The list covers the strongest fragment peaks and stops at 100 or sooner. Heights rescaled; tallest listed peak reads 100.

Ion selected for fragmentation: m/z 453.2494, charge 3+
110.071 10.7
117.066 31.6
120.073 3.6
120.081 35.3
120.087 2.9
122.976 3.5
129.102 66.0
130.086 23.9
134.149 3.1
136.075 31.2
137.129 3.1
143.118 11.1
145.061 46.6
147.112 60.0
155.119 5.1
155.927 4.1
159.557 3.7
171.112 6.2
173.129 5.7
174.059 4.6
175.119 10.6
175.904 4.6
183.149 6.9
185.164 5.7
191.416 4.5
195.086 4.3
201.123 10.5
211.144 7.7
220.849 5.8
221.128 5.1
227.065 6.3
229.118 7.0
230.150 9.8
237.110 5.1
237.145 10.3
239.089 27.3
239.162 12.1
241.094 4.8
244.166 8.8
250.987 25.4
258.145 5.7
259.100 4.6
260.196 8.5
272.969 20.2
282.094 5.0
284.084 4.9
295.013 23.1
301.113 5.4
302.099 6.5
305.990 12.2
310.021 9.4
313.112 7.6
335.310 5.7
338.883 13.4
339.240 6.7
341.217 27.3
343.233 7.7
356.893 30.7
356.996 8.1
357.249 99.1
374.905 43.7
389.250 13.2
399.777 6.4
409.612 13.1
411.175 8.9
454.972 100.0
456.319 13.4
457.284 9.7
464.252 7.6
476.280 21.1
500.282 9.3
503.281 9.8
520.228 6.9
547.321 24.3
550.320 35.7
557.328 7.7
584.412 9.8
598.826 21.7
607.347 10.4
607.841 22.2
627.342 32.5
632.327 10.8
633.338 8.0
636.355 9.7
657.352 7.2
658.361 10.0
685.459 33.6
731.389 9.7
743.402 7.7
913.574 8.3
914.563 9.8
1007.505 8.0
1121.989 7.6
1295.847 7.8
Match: SGNGEDLTKVPLK
Confidence in the match: firm, 99%
Elemental formula: C58H100N16O21 | Calculated monoisotopic mass: 1356.7249 Da | Error: +1.1 ppm | Bond coverage: 10 of 12 | Source protein: Lariat debranching enzyme (DBR1, Q9UK59) | Protein positions: 499-511 | Taxon: Homo sapiens | Order taken from the database: S1-G2, G4-E5
What each peak is: 117.066 (a2), 129.102 (y1-H2O), 130.086 (y1-NH3), 145.061 (b2), 147.112 (y1), 241.094 (b3-H2O), 260.196 (y2), 301.113 (int(NGE)), 302.099 (int(GED)), 339.240 (y3-H2O), 343.233 (y6++), 357.249 (y3), 399.777 (y7++), 456.319 (y4), 457.284 (y8++), 550.320 (y10++), 584.412 (y5), 598.826 (y11-NH3++), 607.347 (y11++), 627.342 (y12-NH3++), 685.459 (y6), 913.574 (y8)

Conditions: Material from Homo sapiens was analysed. Peptides were fragmented with HCD.